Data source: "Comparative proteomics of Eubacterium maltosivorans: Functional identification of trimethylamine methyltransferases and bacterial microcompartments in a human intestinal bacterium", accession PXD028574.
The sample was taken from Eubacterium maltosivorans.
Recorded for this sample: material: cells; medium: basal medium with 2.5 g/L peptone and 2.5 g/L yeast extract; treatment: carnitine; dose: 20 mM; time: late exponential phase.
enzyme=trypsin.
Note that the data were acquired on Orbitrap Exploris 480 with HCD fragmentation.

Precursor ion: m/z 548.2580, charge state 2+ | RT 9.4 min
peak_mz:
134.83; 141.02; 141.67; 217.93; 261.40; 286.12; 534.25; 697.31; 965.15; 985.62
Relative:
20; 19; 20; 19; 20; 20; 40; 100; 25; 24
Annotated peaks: 286.12 -> b3+ | 534.25 -> y4+ | 697.31 -> y5+
Proposed peptide: GNNLYETER
Posterior probability: 90%
Modifications: none; Monoisotopic mass: 1094.4993 Da; Precursor mass error: +2.0 ppm; Share of listed intensity explained: 52%; Bond coverage: 3 of 8; Source protein: Fe-S-containing hydro-lyase (CPZ25_001695, A0A4P9C4B8); Position in protein: 170-178; Organism: Eubacterium maltosivorans; Observed mass: 1094.501 Da; Order taken from the database: G1-N3, E6-R9